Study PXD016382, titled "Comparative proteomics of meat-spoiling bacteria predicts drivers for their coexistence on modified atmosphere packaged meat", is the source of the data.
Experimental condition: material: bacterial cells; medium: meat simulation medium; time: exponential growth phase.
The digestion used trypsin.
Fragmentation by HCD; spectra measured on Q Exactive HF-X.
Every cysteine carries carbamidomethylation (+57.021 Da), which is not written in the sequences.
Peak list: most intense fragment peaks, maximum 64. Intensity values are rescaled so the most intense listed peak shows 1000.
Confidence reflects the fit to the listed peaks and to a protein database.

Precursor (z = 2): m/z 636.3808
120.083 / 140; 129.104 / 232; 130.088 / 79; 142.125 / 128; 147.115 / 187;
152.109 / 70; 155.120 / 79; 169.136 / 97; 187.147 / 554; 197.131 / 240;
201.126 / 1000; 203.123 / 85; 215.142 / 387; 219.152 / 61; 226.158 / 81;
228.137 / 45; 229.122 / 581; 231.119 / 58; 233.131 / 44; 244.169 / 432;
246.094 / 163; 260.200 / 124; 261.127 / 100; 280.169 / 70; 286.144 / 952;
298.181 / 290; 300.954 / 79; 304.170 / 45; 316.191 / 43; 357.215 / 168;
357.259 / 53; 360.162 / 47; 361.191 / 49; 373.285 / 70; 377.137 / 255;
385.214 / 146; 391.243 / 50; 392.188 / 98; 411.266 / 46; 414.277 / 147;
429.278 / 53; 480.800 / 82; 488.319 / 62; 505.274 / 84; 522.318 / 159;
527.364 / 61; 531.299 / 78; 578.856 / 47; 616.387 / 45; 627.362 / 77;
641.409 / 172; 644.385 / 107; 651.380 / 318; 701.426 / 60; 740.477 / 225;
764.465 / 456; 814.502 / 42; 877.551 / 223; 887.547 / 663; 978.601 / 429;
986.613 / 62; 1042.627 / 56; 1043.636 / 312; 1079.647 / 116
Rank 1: DLGVFVNIGLPK 99%
PTMs: none; Precursor error: +14.6 ppm; Backbone bonds with an ion: 9 of 11; Protein match: DNA-binding protein (BTBSAS_100025, A0A291BV87); Species: Brochothrix thermosphacta; Observed mass: 1270.747 Da
Fragment matches: 120.08 = F immonium | 129.10 = y1-H2O | 130.09 = y1-NH3 | 147.12 = y1 | 201.13 = a2 | 226.16 = y2-H2O | 228.14 = int NI | 229.12 = b2 | 244.17 = y2 | 286.14 = b3 | 304.17 = int GVF | 361.19 = int FVN | 385.21 = b4 | 414.28 = y4 | 527.36 = y5 | 641.41 = y6 | 740.48 = y7 | 887.55 = y8 | 986.61 = y9 | 1043.64 = y10